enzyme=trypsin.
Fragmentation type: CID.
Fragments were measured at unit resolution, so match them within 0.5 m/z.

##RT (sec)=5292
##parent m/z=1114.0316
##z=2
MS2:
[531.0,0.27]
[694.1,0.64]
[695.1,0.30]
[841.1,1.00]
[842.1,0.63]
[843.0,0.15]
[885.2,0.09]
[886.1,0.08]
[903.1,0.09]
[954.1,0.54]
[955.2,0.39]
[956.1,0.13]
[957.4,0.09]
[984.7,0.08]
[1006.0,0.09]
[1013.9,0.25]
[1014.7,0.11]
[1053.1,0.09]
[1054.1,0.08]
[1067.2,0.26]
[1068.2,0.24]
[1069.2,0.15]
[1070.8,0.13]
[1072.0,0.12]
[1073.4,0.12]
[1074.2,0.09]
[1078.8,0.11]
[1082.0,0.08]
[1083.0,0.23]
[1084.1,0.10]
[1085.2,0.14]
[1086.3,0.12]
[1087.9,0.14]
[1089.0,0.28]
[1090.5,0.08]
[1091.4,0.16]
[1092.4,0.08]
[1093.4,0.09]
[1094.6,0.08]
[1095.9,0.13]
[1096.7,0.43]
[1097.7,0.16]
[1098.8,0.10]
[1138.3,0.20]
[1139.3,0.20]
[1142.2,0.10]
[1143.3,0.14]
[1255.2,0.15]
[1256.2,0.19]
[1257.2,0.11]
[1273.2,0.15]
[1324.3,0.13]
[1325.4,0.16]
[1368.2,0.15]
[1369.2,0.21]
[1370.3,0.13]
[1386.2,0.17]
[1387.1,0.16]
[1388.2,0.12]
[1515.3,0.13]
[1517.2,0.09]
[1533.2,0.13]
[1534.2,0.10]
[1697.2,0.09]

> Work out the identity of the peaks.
{"y4": 531.0, "y5": 694.1, "y6": 841.1, "y7": 954.1, "y8": 1067.2, "y9": 1138.3, "y10": 1324.3, "y16^2": 1013.9, "b8": 903.1, "b11": 1273.2, "b12": 1386.2, "b8-18": 885.2, "b10-18": 1142.2, "b10-17": 1143.3, "b11-18": 1255.2, "b13-18": 1515.3, "y5 M+1": 695.1, "y6 M+1": 842.1, "y7 M+1": 955.2, "b12 M+1": 1387.1}

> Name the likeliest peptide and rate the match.
* SITGDWNEWALLFYNQNR, 0.99

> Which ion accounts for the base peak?
m/z 841.1 is labelled y6, which refers to the last 6 residues (FYNQNR), charge 1+.

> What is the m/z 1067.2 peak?
The ion at m/z 1067.2 is y8, corresponding to the last 8 residues (LLFYNQNR), charge 1+.